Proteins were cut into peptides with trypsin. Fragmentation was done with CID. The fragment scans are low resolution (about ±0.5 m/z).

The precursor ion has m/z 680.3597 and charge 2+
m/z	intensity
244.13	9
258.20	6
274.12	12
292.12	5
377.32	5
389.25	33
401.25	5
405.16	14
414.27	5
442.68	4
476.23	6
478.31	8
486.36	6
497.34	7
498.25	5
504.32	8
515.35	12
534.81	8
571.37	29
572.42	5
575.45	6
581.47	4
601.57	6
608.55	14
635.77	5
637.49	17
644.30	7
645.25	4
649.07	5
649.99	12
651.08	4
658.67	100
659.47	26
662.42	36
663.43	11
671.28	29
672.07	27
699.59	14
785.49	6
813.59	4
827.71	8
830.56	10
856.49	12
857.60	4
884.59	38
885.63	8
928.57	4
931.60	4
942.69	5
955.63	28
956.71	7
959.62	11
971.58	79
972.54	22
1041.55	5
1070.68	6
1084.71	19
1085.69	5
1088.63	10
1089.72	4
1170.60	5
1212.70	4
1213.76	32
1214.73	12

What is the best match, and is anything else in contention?
(cam)-TLEERVADLEK [0.85]; alternatively something unlisted [0.15]

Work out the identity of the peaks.
y3	389.25
y4	504.32
y5	575.45
y7	830.56
y8	959.62
y9	1088.63
y10(2+)	601.57
b3	401.25
b6	785.49
b7	856.49
b8	971.58
b9	1084.71
b10	1213.76
y2-H2O	258.20
y7-NH3	813.59
y9-H2O	1070.68
a2	244.13
p-H2O(2+)	671.28
b7 13C	857.60
b8 13C	972.54
b9 13C	1085.69
y9 13C	1089.72
b10 13C	1214.73